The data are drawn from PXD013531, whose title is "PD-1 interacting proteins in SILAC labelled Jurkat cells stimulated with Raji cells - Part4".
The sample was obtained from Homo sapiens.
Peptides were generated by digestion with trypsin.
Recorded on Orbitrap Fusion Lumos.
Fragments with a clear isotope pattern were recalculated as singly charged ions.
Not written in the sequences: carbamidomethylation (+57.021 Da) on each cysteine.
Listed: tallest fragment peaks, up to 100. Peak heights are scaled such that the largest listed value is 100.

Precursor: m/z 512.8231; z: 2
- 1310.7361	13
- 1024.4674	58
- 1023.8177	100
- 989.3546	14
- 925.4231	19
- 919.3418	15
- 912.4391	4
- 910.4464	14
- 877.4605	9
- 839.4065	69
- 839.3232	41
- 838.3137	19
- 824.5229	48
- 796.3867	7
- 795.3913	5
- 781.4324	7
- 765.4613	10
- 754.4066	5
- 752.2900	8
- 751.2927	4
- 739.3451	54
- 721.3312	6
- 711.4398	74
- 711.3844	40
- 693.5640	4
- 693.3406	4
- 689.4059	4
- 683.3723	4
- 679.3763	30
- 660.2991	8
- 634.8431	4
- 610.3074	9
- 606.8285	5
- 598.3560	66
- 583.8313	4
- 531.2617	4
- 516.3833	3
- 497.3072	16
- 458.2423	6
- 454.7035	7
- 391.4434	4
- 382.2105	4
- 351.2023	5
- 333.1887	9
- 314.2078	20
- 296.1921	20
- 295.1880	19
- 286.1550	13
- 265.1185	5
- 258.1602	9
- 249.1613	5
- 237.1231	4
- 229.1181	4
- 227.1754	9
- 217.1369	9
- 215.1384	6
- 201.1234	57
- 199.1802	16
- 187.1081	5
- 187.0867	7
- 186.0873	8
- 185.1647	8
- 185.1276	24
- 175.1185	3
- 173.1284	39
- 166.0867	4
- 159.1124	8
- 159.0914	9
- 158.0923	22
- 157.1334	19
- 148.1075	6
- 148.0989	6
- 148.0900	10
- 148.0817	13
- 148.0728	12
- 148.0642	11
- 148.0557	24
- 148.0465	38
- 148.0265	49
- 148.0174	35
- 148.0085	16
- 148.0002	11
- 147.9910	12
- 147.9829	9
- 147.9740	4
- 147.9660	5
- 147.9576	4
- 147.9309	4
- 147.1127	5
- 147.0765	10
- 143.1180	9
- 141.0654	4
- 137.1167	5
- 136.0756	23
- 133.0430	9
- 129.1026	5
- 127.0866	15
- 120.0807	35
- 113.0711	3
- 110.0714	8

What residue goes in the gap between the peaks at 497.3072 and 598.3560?
The gap equals 101.0488 and corresponds to threonine (T), which has a residue mass of 101.0477.

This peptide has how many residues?
The peptide is 9 residues long.

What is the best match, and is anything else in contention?
SLILTALQR[Label:13C(6)15N(4)] (0.99)

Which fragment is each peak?
* 173.1284 = a2+
* 185.1276 = y1+
* 201.1234 = b2+
* 314.2078 = b3+
* 497.3072 = y4+
* 598.3560 = y5+
* 711.4398 = y6+
* 824.5229 = y7+

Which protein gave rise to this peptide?
Importin-4 (IPO4, Q8TEX9), residues 82 to 90.

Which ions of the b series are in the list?
b2 and b3.